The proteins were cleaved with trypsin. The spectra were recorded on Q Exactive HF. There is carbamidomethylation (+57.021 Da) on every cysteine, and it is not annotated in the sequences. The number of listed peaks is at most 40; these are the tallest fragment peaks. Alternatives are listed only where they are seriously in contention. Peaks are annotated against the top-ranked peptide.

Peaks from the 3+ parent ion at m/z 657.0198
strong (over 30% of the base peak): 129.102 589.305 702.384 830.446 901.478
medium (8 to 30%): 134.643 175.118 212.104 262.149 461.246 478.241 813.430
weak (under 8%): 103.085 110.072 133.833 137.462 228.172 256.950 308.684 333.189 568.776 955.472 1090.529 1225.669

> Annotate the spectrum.
175.118 = y1; 262.149 = y2; 333.189 = y3; 461.246 = y4; 589.305 = y5; 702.384 = y6; 830.446 = y7; 901.478 = y8; 1225.669 = y11; 228.172 = b2; 955.472 = b9; 478.241 = b9^2+; 813.430 = y7-NH3; 212.104 = int(PN)

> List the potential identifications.
VKADKDSPNLAQLQQASR, probability 98%

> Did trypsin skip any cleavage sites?
The chain stayed uncut after K2 and K5, which makes 2.